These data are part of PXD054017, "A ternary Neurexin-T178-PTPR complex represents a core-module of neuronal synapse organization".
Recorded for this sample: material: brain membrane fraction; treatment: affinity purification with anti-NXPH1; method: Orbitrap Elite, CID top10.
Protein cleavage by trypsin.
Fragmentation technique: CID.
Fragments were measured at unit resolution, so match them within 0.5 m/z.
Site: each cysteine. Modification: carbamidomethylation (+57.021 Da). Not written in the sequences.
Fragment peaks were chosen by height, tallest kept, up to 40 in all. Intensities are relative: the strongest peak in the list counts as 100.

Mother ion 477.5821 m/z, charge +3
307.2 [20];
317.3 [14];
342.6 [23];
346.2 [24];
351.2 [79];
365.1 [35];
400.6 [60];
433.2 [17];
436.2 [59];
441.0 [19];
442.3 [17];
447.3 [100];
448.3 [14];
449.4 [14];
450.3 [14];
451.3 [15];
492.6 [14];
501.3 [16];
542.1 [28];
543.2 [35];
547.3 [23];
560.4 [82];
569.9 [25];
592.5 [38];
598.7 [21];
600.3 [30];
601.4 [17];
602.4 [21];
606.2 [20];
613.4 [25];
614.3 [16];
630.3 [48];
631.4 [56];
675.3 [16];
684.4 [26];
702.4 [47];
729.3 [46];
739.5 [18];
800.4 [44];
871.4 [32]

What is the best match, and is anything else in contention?
  (-17.03)-QM(+15.99)KNEVAALTAAGK (prob. 0.99)

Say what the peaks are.
447.3 is y5; 560.4 is y6; 400.6 is b7^2; 436.2 is b8^2; 631.4 is y7; 630.3 is b5; 702.4 is y8; 729.3 is b6; 800.4 is b7; 543.2 is b10^2; 365.1 is b6^2; 871.4 is b8; 684.4 is y8-18; 569.9 is b11-18^2; 346.2 is y4; 501.3 is b4; 492.6 is b9^2; 448.3 is y5 isotope

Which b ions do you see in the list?
b4, b5, b6, b7, b8, b9 and b10.

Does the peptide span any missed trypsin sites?
1, C-terminal to K3.